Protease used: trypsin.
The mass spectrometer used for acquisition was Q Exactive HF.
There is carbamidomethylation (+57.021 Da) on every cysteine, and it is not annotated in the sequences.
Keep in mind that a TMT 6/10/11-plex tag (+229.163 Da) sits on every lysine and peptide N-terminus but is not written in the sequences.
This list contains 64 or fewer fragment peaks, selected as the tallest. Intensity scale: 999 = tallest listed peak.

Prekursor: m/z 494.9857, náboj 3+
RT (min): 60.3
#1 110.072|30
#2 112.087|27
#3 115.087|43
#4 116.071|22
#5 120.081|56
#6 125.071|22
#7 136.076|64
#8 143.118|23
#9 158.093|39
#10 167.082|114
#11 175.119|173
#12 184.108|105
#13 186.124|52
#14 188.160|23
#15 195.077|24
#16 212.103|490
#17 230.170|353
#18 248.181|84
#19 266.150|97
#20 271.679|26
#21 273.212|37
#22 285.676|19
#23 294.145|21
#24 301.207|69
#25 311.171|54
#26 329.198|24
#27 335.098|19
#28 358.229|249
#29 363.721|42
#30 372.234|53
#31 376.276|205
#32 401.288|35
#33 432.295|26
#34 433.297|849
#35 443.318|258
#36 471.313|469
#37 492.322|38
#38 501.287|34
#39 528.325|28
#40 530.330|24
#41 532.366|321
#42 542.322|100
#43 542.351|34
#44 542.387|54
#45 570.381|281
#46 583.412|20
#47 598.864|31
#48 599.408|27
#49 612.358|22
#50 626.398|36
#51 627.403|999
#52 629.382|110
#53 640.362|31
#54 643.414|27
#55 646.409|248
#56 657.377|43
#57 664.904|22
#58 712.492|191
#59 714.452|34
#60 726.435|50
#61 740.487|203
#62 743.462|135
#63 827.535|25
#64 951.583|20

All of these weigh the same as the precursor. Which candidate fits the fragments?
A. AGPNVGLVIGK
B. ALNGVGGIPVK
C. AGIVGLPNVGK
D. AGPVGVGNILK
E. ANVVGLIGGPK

C, which is AGIVGLPNVGK.

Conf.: 99%
Fragment annotation: 376.28: y1, 433.30: y2, 532.37: y3, 646.41: y4, 743.46: y5, 372.23: y5(2+), 301.21: b1, 358.23: b2, 471.31: b3, 570.38: b4, 627.40: b5, 740.49: b6, 951.58: b8, 629.38: y4-NH3, 726.44: y5-NH3, 363.72: y5-NH3(2+), 273.21: a1, 443.32: a3, 542.39: a4, 599.41: a5, 712.49: a6, 184.11: int. PN-CO, 212.10: int. PN, 311.17: int. PNV, 230.17: cleaved tag